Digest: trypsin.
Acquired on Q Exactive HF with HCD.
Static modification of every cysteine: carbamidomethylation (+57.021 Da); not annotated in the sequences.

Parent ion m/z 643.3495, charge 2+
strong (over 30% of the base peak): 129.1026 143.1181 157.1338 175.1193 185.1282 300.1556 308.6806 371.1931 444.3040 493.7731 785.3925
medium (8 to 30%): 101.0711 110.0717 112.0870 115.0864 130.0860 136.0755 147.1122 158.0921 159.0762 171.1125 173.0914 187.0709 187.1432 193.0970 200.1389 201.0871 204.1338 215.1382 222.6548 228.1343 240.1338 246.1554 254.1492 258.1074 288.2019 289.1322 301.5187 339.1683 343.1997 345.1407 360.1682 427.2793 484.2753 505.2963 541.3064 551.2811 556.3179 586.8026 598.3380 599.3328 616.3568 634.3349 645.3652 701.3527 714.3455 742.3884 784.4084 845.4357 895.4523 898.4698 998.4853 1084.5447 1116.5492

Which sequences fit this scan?
LADALADGDRIR
How sure: secure, 99%

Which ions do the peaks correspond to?
175.12,y1
493.77,y9 2+
300.16,b3
157.13,a2
371.19,b4
185.13,b2
444.30,y3
785.39,y7-NH3
616.36,y5
599.33,y5-NH3
343.20,a4
288.20,y2
714.35,y6-NH3
586.80,y11 2+
551.28,y10 2+
598.34,y5-H2O
898.47,y8-NH3
258.11,internal ADA
158.09,y1-NH3
112.09,imm. R-NH3
427.28,y3-NH3
1084.54,y10-NH3
159.08,internal AD-CO
634.33,parent-H2O 2+
187.07,internal AD
484.28,b5
784.41,y7-H2O
998.49,b10

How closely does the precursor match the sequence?
The calculated m/z comes out at 643.3466, for an error of +4.5 ppm.